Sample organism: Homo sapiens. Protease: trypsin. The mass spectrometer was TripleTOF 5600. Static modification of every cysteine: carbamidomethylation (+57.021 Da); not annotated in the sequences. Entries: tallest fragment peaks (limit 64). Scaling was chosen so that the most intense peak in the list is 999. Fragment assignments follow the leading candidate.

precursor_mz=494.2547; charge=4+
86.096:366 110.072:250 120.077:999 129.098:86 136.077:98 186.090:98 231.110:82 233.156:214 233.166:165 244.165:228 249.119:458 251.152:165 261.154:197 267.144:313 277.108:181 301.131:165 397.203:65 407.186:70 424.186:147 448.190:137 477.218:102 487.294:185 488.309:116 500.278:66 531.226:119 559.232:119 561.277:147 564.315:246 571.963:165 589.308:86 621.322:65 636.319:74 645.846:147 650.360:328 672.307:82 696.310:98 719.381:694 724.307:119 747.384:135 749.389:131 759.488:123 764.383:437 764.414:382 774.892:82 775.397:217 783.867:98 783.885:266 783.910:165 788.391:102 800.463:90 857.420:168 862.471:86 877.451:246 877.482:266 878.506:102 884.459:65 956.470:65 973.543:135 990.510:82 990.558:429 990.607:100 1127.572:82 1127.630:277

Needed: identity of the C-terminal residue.
Lysine (K)

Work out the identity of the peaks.
244.165  y2 +PK
487.294  y4 +SR
650.360  y5 +Y
764.414  y6 +N
877.482  y7 +L
990.558  y8 +L
1127.630  y9 +H
564.315  y9^2
645.846  y10^2 +Y
719.381  y11^2 +F
783.910  y12^2 +E
571.963  y13^3 +F
261.154  b2 +LF
747.384  y6-17
973.543  y8-17
774.892  y12-18^2
775.397  y12-17^2
857.420  b13-17^2
233.166  a2
424.186  int(FFE)
561.277  int(FYHL)
86.096  immonium L/I
110.072  immonium H
136.077  immonium Y

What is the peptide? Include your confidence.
{"LFFEFYHLLNYSRPK": "confident"}

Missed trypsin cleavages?
None were missed.

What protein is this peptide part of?
DNA (cytosine-5)-methyltransferase 3B (DNMT3B, Q9UBC3), residues 671 to 685.